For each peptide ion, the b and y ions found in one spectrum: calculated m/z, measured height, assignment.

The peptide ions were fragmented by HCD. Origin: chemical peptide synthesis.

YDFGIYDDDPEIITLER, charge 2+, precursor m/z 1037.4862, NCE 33
175.12 144 y1
279.10 216 b2
304.16 30 y2
417.25 43 y3
426.17 36 b3
483.19 154 b4
518.29 185 y4
596.27 40 b5
631.38 152 y5
744.46 90 y6
873.50 28 y7
970.56 999 y8
1085.58 140 y9
1200.61 168 y10
1315.64 285 y11
1478.70 534 y12
1591.79 39 y13
1648.81 70 y14

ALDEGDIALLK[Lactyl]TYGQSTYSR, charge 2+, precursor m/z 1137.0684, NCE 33
175.12 420 y1
185.13 180 b2
262.15 96 y2
300.16 264 b3
486.22 98 b5
526.26 129 y4
601.25 276 b6
613.29 191 y5
714.33 157 b7
741.35 161 y6
785.37 215 b8
798.37 460 y7
961.44 403 y8
1062.49 937 y9
1262.60 999 y10
1375.69 748 y11
1488.77 533 y12
1559.81 584 y13
1672.89 85 y14
1844.94 61 y16

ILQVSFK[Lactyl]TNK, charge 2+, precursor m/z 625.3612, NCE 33
147.11 393 y1
227.18 393 b2
261.16 170 y2
355.23 424 b3
362.20 365 y3
398.71 53 y6^2
454.30 33 b4
562.32 329 y4
709.39 249 y5
796.42 999 y6
895.49 809 y7
1023.55 567 y8
1136.63 136 y9

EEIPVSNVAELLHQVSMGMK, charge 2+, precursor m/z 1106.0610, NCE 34
147.11 175 y1
259.09 999 b2
278.15 137 y2
335.17 303 y3
372.18 114 b3
466.22 133 y4
469.23 49 b4
553.25 406 y5
568.30 117 b5
652.32 233 y6
721.88 35 y13^2
780.37 280 y7
822.42 121 y15^2
868.44 25 b8
917.43 561 y8
920.48 338 y17^2
939.48 37 b9
977.02 27 y18^2
1030.52 424 y9
1068.52 47 b10
1143.60 249 y10
1272.64 256 y11
1343.68 671 y12
1442.75 136 y13
1556.79 139 y14
1643.82 297 y15
1742.89 80 y16
1839.95 185 y17

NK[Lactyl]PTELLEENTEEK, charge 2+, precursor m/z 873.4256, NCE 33
147.11 70 y1
315.17 771 b2
620.29 193 y5
716.35 74 y12^2
749.33 183 y6
878.37 177 y7
991.46 236 y8
1104.54 192 y9
1233.58 186 y10
1334.63 124 y11
1431.68 999 y12